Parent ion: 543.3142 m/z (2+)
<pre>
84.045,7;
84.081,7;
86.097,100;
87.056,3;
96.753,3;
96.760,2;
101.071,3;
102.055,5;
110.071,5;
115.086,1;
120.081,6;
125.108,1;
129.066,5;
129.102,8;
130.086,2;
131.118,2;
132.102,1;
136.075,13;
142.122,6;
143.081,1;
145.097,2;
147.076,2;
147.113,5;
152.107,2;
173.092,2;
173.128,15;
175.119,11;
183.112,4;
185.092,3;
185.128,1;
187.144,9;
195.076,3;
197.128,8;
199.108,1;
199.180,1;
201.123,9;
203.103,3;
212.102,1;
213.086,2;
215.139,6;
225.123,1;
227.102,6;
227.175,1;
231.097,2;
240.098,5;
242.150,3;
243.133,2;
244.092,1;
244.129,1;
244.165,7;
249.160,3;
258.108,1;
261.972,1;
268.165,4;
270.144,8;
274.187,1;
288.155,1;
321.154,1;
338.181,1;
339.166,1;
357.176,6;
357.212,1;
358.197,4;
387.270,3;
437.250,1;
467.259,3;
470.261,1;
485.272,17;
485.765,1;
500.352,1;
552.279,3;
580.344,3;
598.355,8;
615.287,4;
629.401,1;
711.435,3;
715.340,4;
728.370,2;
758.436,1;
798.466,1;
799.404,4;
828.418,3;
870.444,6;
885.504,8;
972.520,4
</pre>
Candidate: ISSSILPGSPK, 0.99
Modifications: none
Calculated mass: 1084.6128 Da
Matched intensity: 54%
Bond coverage: 7 of 10
Protein match: Mannosyl-oligosaccharide glucosidase (TRIADDRAFT_19077, B3RIA9)
Protein positions: 97-107
Residues the ladder does not order: I1-S2, P7-S9
Marked peaks:
mz,ion
147.113,y1
244.165,y2
485.272,y5
598.355,y6
711.435,y7
798.466,y8
885.504,y9
201.123,b2
288.155,b3
129.102,y1-H2O
130.086,y1-NH3
467.259,y5-H2O
580.344,y6-H2O
183.112,b2-H2O
270.144,b3-H2O
357.176,b4-H2O
470.261,b5-H2O
173.128,a2
185.092,internal SP
199.180,internal IL-CO
227.175,internal IL
268.165,internal LPG
339.166,internal PGSP
84.081,Imm-K-NH3
86.097,Imm-L/I
Probable second peptide in the scan: LTAAINYYR (2+, m/z 542.79): y1 175.119, b2 215.139, y2 338.181, b4 357.212, y4 615.287, y5 728.370, y6 799.404, y7 870.444

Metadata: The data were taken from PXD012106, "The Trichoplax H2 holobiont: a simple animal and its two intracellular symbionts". In terms of species, the sample is from Trichoplax sp. H2. Experimental condition: material: whole animals. Protein digestion was performed with trypsin. Data were collected with HCD fragmentation on Q Exactive.